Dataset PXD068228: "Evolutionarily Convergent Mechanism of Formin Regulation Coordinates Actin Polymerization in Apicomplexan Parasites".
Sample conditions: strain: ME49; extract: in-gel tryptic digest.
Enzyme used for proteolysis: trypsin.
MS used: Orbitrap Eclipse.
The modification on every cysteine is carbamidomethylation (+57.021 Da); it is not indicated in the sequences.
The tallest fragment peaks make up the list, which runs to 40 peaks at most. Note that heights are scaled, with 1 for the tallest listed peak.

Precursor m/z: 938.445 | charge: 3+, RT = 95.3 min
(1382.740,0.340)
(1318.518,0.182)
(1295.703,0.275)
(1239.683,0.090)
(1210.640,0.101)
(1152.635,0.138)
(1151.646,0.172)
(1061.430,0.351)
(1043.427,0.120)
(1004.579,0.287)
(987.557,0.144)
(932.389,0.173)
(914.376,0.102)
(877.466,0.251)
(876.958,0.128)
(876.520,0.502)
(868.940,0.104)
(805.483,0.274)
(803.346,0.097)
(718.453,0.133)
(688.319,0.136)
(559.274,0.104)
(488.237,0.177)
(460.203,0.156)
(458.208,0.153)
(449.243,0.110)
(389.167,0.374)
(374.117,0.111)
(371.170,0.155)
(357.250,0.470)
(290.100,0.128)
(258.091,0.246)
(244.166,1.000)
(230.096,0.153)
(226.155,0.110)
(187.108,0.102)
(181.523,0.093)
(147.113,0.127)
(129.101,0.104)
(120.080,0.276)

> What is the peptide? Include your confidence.
VSSDVAEDEEPCLSGSFQASTFILPK, 99%

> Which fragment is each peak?
* 244.166 = y2
* 876.520 = y8
* 357.250 = y3
* 389.167 = b4
* 1061.430 = b10
* 1382.740 = y13
* 1004.579 = y9
* 120.080 = immonium F
* 1295.703 = y12
* 805.483 = y7
* 877.466 = y16++ isotope
* 258.091 = int. PC
* 1318.518 = b12
* 488.237 = b5
* 932.389 = b9
* 1151.646 = y10
* 230.096 = int. PC-CO
* 458.208 = int. PCLS
* 987.557 = y9-NH3
* 688.319 = b7
* 718.453 = y6
* 290.100 = int. SSD
* 876.958 = y16++
* 147.113 = y1
* 1043.427 = b10-H2O
* 374.117 = int. EDE
* 226.155 = y2-H2O
* 449.243 = int. STFI
* 559.274 = b6
* 129.101 = y1-H2O
* 914.376 = b9-H2O
* 187.108 = b2
* 803.346 = b8

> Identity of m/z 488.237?
m/z 488.237, ion b5, the first 5 residues (VSSDV), charge 1+.

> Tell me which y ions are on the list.
y1, y2, y3, y6, y7, y8, y9, y10, y12, y13 and y16.

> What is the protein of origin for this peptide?
Uncharacterized protein (TGME49_202760, S8F641), residues 327 to 352.

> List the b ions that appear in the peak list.
b2, b4, b5, b6, b7, b8, b9, b10 and b12.